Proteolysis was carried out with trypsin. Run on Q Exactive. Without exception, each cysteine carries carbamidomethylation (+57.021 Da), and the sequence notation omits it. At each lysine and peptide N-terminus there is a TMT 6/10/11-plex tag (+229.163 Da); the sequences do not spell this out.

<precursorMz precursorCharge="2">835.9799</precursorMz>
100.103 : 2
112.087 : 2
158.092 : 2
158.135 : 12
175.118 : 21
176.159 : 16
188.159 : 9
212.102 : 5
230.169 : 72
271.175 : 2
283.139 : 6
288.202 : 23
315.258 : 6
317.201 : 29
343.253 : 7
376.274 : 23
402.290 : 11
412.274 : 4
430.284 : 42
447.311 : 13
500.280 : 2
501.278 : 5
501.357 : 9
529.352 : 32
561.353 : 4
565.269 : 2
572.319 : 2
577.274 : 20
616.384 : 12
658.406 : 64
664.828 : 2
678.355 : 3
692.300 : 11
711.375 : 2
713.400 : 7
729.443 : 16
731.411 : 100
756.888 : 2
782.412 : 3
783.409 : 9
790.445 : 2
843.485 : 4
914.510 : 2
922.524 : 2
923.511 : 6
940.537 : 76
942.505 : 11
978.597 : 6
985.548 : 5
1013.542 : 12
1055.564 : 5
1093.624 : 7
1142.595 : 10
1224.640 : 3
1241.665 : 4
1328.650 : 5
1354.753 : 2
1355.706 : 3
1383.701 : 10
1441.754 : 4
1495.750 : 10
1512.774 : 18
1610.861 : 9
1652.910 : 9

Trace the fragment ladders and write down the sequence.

The precursor appears at m/z 835.9799 with charge 2+; its neutral mass is 1669.945 Da.

y-ion series, C-terminus onward, starting at 19.018 (water plus a proton):
y1 376.274: +357.256 = K(+229.16)
y2 447.311: +71.037 = A
y3 561.353: +114.042 = N
y4 658.406: +97.053 = P
y5 729.443: +71.037 = A
y6 843.485: +114.042 = N
y7 940.537: +97.052 = P
y8 1055.564: +115.027 = D
y9 1142.595: +87.031 = S
y10 1241.665: +99.070 = V
y11 1354.753: +113.088 = L/I
The whole peptide (MH+) lies 316.20 above the last y ion, matching S with the terminal +229.16

b ladder from the N-terminus, baseline proton = 1.007:
b1 317.201: +316.194 = S with the terminal +229.16
b2 430.284: +113.083 = L/I
b3 529.352: +99.068 = V
b4 616.384: +87.032 = S
b5 731.411: +115.027 = D
b7 942.505: +211.094 = perhaps N + P (order unknown)
b8 1013.542: +71.037 = A
b10 1224.640: +211.098 = perhaps N + P (order unknown)
Difference between MH+ less water and the last b ion: 428.30 = perhaps A + K(+229.16) (order unknown)

The match is the peptide SLVSDPNAPNAK. Its calculated mass is 1669.940 Da. The masses do not tell L from I, so that choice is not read from the ladders.

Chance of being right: 99%
Fragment annotation: 376.274 y1; 447.311 y2; 561.353 y3; 658.406 y4; 729.443 y5; 843.485 y6; 940.537 y7; 1055.564 y8; 1142.595 y9; 1241.665 y10; 1354.753 y11; 317.201 b1; 430.284 b2; 529.352 b3; 616.384 b4; 731.411 b5; 942.505 b7; 1013.542 b8; 1224.640 b10; 923.511 y7-NH3; 412.274 b2-H2O; 713.400 b5-H2O; 402.290 a2; 501.357 a3; 914.510 a7; 985.548 a8; 212.102 PN internal; 283.139 PNA internal; 565.269 PNAPNA internal; 230.169 intact tag